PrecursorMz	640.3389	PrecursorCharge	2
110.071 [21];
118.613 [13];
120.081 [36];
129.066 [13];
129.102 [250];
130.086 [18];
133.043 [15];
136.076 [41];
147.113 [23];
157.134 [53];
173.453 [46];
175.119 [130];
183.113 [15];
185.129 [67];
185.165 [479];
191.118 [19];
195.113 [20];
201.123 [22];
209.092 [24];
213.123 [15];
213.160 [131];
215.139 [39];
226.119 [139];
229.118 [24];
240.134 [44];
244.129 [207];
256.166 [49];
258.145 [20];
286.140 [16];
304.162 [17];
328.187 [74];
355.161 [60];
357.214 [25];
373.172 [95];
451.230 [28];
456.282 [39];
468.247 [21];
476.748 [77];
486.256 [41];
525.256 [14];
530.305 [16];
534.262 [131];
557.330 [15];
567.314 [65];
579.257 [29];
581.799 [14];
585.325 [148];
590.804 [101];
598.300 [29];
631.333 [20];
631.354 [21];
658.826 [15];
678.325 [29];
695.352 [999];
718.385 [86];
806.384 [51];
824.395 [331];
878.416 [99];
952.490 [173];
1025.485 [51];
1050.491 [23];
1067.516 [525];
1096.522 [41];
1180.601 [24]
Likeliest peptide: VIDKEPFFER (prob. 0.99)
Modifications: none | Molecular formula: C60H90N14O17 | Mass error: +1.9 ppm | Explained intensity: 77% | Bonds covered: 9 of 9 | Precursor neutral mass: 1278.663 Da
Annotated peaks: 120.08: imm(F), 175.12: y1, 185.17: a2, 201.12: internal-ID-CO, 213.16: b2, 229.12: internal-ID, 240.13: internal-KE-H2O, 244.13: internal-DK, 258.15: internal-KE, 304.16: y2, 328.19: b3, 355.16: internal-DKE-H2O, 357.21: internal-IDK, 373.17: internal-DKE, 451.23: y3, 456.28: b4, 476.75: y7++, 486.26: internal-IDKE, 525.26: y8-H2O++, 534.26: y8++, 557.33: a5, 567.31: b5-H2O, 581.80: y9-H2O++, 585.33: b5, 590.80: y9++, 598.30: y4, 631.33: prec-H2O++, 678.33: y5-NH3, 695.35: y5, 806.38: y6-H2O, 824.40: y6, 952.49: y7, 1050.49: y8-NH3, 1067.52: y8, 1180.60: y9
Probably mixed in: ALAFC(cam)STGNIAR, 2+, precursor 640.82. Ions: 185.13: b2, 256.17: b3, 530.31: y5, 631.35: y6, 718.39: y7, 878.42: y8, 1025.49: y9, 1096.52: y10

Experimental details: Organisms in this study: Sulfurospirillum multivorans and Sulfurospirillum cavolei NBRC 109482. Conditions of this sample: material: cells; extract: crude extract, short SDS gel cleanup. Proteins were cut into peptides with trypsin. Acquired on Orbitrap Fusion with HCD.